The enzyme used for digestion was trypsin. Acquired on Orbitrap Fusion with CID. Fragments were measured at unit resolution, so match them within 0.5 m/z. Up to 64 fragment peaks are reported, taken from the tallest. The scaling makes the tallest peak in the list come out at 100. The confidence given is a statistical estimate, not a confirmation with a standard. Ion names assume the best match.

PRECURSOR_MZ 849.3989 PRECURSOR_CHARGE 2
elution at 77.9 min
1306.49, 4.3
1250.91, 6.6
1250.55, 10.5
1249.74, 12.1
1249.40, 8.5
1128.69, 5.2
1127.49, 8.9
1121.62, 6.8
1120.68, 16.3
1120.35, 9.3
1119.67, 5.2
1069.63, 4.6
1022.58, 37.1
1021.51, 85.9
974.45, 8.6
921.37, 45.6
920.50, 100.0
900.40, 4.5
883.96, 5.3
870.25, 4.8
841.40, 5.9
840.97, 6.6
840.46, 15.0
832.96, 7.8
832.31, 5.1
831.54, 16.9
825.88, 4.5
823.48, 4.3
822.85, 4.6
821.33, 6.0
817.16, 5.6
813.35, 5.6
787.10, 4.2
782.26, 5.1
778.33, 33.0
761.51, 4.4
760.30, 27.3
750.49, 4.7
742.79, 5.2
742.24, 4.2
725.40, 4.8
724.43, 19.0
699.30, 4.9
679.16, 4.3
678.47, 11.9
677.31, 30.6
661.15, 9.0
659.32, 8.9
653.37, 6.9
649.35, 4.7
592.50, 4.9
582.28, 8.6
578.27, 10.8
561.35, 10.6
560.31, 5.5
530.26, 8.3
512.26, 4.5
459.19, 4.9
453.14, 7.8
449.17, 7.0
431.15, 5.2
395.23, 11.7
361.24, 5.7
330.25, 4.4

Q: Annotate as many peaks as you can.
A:
m/z 453.14: y3
m/z 582.28: y4
m/z 653.37: y5
m/z 724.43: y6
m/z 823.48: y7
m/z 920.50: y8
m/z 1021.51: y9
m/z 1120.68: y10
m/z 1249.74: y11
m/z 449.17: b4
m/z 578.27: b5
m/z 677.31: b6
m/z 778.33: b7
m/z 974.45: b9
m/z 431.15: b4-H2O
m/z 560.31: b5-H2O
m/z 659.32: b6-H2O
m/z 760.30: b7-H2O
m/z 649.35: a6
m/z 840.46: precursor-H2O 2+
m/z 678.47: b6 13C
m/z 921.37: y8 13C
m/z 1022.58: y9 13C
m/z 1121.62: y10 13C
m/z 1250.55: y11 13C

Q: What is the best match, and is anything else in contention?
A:
1) FTAEEVTPVAAEYDR 99%

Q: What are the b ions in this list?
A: b4, b5, b6, b7 and b9.